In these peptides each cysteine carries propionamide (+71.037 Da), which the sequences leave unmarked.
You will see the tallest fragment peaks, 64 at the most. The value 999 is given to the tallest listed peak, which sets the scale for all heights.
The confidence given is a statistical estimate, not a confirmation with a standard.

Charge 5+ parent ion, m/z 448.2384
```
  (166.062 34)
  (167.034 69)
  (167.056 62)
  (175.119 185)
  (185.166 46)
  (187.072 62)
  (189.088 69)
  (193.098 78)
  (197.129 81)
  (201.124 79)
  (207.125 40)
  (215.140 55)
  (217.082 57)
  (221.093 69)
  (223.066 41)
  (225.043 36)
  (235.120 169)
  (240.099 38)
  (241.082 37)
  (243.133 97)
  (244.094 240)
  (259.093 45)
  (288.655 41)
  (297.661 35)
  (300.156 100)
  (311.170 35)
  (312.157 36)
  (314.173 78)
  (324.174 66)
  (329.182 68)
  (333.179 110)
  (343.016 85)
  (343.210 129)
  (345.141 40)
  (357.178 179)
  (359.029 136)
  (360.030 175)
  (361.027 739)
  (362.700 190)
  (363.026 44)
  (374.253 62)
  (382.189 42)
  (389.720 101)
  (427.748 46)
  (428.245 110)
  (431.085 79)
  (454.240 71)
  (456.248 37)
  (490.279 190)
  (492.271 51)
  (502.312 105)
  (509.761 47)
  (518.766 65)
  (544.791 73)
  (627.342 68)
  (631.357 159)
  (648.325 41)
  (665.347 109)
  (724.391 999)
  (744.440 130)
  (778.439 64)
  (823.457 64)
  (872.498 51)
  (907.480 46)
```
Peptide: QRHATALEELSEQLEQAKR - 99%
Modifications: none
Chemical formula: C93H157N31O33
Theoretical neutral mass: 2236.1560 Da
Precursor error: -0.2 ppm
Share of listed intensity explained: 28%
Backbone bonds with an ion: 12 of 18
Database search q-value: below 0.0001
Peaks accounted for:
175.119,y(1)
631.357,y(5)
744.440,y(6)
428.245,y(7)-17(2+)
333.179,b(6)(2+)
665.347,b(6)
502.312,y(4)
389.720,b(7)(2+)
314.173,internal ALE
544.791,y(9)(2+)
454.240,b(8)(2+)
324.174,b(6)-18(2+)
518.766,b(9)(2+)
778.439,b(7)
374.253,y(3)
872.498,y(7)
492.271,y(8)-18(2+)
509.761,b(9)-18(2+)
907.480,b(8)
427.748,y(7)-18(2+)
288.655,b(5)-18(2+)
648.325,b(6)-17
345.141,internal SEQ
297.661,b(5)(2+)

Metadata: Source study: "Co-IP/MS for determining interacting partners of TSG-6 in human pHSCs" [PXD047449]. Sample source (organism): Homo sapiens. Protease used: trypsin. Acquired on Orbitrap Fusion with HCD.